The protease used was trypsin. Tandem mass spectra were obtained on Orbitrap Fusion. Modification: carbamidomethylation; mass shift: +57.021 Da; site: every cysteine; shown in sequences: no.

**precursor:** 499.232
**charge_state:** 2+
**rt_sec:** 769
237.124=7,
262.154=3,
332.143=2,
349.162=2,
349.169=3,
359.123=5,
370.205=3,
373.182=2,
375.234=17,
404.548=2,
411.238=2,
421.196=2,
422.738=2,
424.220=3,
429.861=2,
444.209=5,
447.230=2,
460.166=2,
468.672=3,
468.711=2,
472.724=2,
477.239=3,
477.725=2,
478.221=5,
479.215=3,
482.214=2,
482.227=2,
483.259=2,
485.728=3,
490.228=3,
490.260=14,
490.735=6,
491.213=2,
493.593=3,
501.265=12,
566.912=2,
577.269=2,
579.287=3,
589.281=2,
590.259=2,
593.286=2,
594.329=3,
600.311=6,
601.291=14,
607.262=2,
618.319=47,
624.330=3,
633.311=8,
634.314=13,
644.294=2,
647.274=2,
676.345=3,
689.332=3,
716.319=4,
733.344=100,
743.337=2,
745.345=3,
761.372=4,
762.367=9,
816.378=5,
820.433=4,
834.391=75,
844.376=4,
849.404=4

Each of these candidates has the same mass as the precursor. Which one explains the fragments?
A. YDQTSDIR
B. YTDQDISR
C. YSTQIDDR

Option B. Number of matched b and y ions: 2 for A, 6 for B and 2 for C.

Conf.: 99%
Identified fragments: y6 733.344 | y7 834.391 | y5 618.319 | y3 375.234 | y5-NH3 601.291 | y4 490.260 | a2 237.124 | y5-H2O 600.311 | y7-H2O 816.378 | int(QDIS) 444.209 | y6-NH3 716.319 | y2 262.154 | p-H2O++ 490.228 | int(TDQD) 460.166